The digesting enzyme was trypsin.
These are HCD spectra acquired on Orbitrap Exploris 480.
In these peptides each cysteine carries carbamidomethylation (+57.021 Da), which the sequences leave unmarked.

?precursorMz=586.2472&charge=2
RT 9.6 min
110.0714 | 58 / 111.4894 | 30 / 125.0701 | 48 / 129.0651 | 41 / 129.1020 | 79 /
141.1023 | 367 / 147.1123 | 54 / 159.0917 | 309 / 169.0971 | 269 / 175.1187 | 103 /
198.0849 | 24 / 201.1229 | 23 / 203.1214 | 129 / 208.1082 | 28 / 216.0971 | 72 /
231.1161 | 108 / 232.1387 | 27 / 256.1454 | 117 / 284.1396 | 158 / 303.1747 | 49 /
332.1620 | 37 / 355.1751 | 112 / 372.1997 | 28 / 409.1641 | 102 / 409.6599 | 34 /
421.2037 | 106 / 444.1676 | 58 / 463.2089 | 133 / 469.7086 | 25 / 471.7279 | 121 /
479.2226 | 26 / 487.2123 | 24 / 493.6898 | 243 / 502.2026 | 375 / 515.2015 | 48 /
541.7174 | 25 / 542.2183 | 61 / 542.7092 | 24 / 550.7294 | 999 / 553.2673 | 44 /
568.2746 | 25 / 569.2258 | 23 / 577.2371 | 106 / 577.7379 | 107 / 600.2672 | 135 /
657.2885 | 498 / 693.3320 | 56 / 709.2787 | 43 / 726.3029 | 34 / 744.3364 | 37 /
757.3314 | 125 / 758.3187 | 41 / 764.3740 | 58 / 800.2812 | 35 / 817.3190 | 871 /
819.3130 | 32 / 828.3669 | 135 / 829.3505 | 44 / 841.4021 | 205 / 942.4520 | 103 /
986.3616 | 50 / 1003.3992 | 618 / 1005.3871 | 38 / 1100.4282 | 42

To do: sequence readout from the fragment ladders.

From precursor m/z 586.2472 and charge 2+, the neutral mass comes to 1170.480 Da.

y ions: C-terminus first, starting mass water plus a proton (19.018):
y1 175.1187: +156.1009 = R
y2 303.1747: +128.0560 = Q
y3 463.2089: +160.0342 = C(+57.02)
y4 600.2672: +137.0583 = H
y5 657.2885: +57.0213 = G
y6 817.3190: +160.0305 = C(+57.02)
y7 1003.3992: +186.0802 = W
Intact peptide (MH+) less the final y ion: 168.09 = a gap consistent with A + P

b series, N-terminal residue first, counted from a proton (1.007):
b2 169.0971: +168.0898 = a gap consistent with A + P
b3 355.1751: +186.0780 = W
b4 515.2015: +160.0264 = C(+57.02)

What the steps support is (168.0898 Da)WCGHCQR; they leave the rest open.

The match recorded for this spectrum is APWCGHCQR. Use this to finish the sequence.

168.0898 Da is AP, whose residues add up to 168.090.
Its calculated mass is 1170.481 Da, and the precursor gives 1170.480.

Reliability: almost certain, 99%
Fragment matches: 110.0714 immonium H, 141.1023 a2, 159.0917 immonium W, 169.0971 b2, 175.1187 y1, 256.1454 int. PW-CO, 284.1396 int. PW, 303.1747 y2, 355.1751 b3, 409.1641 y6²⁺, 444.1676 int. PWC, 463.2089 y3, 487.2123 a4, 493.6898 y7-NH3²⁺, 502.2026 y7²⁺, 515.2015 b4, 542.2183 y8-NH3²⁺, 550.7294 y8²⁺, 577.2371 precursor-H2O²⁺, 577.7379 precursor-NH3²⁺, 600.2672 y4, 657.2885 y5, 817.3190 y6, 1003.3992 y7